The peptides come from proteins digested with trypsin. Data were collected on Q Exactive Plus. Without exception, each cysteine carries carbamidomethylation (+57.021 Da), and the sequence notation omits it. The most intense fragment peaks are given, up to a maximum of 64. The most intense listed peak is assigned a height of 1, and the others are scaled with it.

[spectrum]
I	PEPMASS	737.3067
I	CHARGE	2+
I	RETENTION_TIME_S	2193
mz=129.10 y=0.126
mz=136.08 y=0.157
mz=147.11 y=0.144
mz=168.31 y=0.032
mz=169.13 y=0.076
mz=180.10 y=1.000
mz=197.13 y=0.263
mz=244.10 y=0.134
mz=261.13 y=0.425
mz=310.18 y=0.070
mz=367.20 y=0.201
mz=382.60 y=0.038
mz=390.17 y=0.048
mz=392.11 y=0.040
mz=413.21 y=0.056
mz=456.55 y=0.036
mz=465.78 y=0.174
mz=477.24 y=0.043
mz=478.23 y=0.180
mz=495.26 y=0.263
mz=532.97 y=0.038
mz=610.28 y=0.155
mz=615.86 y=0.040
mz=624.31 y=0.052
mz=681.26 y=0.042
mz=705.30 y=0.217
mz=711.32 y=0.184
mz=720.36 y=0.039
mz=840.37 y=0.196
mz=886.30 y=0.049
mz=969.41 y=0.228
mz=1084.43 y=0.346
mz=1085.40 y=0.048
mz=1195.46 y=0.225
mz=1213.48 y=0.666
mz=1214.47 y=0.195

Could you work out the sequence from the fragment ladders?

Converting the precursor at m/z 737.3067 (2+) to neutral mass gives 1472.599 Da.

From the C-terminus, the y series, with water plus one proton (19.018) as its origin:
y1 147.11: +128.09 = K
y2 310.18: +163.07 = Y
y3 367.20: +57.02 = G
y4 495.26: +128.06 = Q
y5 610.28: +115.02 = D
y6 711.32: +101.04 = T
y7 840.37: +129.05 = E
y8 969.41: +129.04 = E
y9 1084.43: +115.02 = D
y10 1213.48: +129.05 = E
From the last y ion to the intact peptide (MH+): 260.13 = perhaps L/I + M(+15.99), or P + Y (order unknown)

Reading from the N-terminal end, the b series starts at a proton (1.007):
b2 261.13: +260.12 = perhaps L/I + M(+15.99), or P + Y (order unknown)
b3 390.17: +129.04 = E

Together the steps give <260.12>EDEETDQGYK, with each open stretch written as its mass.

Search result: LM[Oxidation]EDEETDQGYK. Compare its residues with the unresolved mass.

Gap 260.12 -> LM[Oxidation] (260.119)
Calculated mass 1472.598 Da; observed 1472.599 Da.

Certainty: 99%
Fragment assignments:
y10: 1213.48
b2: 261.13
y9: 1084.43
b2-64: 197.13
y4: 495.26
y8: 969.41
y10-18: 1195.46
precursor-64^2: 705.30
y3: 367.20
y7: 840.37
y6: 711.32
y4-17: 478.23
imm. Y: 136.08
y5: 610.28
y1: 147.11
y1-18: 129.10
y2: 310.18
b3: 390.17
y4-18: 477.24
int(M[Oxidation]ED): 392.11